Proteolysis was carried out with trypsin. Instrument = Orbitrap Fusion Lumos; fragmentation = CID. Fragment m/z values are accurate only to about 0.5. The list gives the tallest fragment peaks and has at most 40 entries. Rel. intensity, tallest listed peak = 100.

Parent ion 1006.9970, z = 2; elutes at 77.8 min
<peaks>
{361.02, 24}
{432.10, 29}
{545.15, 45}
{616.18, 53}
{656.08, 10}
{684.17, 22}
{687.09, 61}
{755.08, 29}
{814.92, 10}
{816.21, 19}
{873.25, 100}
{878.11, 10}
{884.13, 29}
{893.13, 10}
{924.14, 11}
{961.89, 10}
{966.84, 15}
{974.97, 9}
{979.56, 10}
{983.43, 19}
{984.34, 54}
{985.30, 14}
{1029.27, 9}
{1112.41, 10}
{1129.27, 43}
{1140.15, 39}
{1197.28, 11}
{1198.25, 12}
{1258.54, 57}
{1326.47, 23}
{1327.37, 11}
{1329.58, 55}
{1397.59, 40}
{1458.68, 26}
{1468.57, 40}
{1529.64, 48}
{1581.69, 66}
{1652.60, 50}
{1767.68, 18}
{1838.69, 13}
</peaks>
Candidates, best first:
* LEAAVAEAEQQGEAALADAR (prob. 99%)
Modified residues: none | Molecular formula: C83H137N25O33 | Calculated mass: 2011.9811 Da | Mass error: -0.8 ppm | Matched intensity: 90% | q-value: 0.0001 | Source protein: Keratin, type II cuticular Hb5 (Krt85, Q9Z2T6) | Position in protein: 363-382 | Protein's organism: Mus musculus
Peak assignments:
<peaks>
{361.02, 24} [y3]
{432.10, 29} [y4]
{545.15, 45} [y5]
{616.18, 53} [y6]
{656.08, 10} [a7 or y13-H2O(2+)]
{684.17, 22} [b7]
{687.09, 61} [y7]
{755.08, 29} [b8]
{814.92, 10} [y16(2+)]
{816.21, 19} [y8]
{873.25, 100} [y9]
{878.11, 10} [?]
{884.13, 29} [b9]
{893.13, 10} [?]
{924.14, 11} [?]
{961.89, 10} [?]
{966.84, 15} [?]
{974.97, 9} [?]
{979.56, 10} [?]
{983.43, 19} [y10-H2O]
{984.34, 54} [y10-NH3 or a10]
{985.30, 14} [?]
{1029.27, 9} [?]
{1112.41, 10} [y11-NH3 or a11]
{1129.27, 43} [y11]
{1140.15, 39} [b11]
{1197.28, 11} [b12]
{1198.25, 12} [?]
{1258.54, 57} [y12]
{1326.47, 23} [b13]
{1327.37, 11} [b13 13C]
{1329.58, 55} [y13]
{1397.59, 40} [b14]
{1458.68, 26} [y14]
{1468.57, 40} [b15]
{1529.64, 48} [y15]
{1581.69, 66} [b16]
{1652.60, 50} [b17]
{1767.68, 18} [b18]
{1838.69, 13} [b19]
</peaks>